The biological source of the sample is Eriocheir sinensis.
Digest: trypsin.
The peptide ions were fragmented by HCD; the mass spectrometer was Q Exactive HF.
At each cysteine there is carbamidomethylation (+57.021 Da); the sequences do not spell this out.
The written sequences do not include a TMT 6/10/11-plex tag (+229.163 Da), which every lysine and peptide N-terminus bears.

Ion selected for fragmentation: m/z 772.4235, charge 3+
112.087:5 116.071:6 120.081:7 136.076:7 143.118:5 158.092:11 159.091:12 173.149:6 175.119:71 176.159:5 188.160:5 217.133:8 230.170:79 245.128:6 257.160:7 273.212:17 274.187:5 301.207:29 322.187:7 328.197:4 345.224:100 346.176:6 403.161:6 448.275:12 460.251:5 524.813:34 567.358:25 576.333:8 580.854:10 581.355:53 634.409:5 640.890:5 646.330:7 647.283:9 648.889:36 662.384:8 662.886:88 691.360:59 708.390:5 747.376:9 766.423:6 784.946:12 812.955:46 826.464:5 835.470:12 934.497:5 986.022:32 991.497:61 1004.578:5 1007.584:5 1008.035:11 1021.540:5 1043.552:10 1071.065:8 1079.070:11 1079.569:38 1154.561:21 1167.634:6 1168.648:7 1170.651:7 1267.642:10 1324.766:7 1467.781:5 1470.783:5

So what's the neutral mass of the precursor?
2314.249 Da, where the mass equals 3 times (m/z − 1.00728).

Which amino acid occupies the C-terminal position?
R, arginine.

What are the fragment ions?
175.119 y1; 274.187 y2; 345.224 y3; 460.251 y4; 646.330 y5; 747.376 y6; 991.497 y8; 1154.561 y9; 1267.642 y10; 812.955 y11++; 934.497 y13++; 1008.035 y14++; 301.207 b1; 448.275 b2; 576.333 b3; 691.360 b4; 524.813 b5++; 581.355 b6++; 1324.766 b7; 662.886 b7++; 784.946 b9++; 835.470 b10++; 986.022 b12++; 1021.540 b13++; 158.092 y1-NH3; 257.160 y2-NH3; 328.197 y3-NH3; 826.464 b10-H2O++; 273.212 a1; 766.423 p-H2O+++; 217.133 PF-CO internal; 245.128 PF internal; 346.176 PFT internal; 403.161 TWD internal; 634.409 KLY internal; 647.283 PFTWD internal; 112.087 imm R-NH3; 120.081 imm F; 136.076 imm Y; 159.091 imm W; 230.170 tag ion

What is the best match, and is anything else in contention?
AFQDKLYPFTWDAVR [0.99]

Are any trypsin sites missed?
Cleavage was missed after K5, for a total of 1.

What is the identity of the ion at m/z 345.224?
m/z: 345.224 | Ion: y3 | Description: the last 3 residues (AVR), charge 1+

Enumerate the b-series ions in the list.
b1, b2, b3, b4, b5, b6, b7, b9, b10, b12 and b13.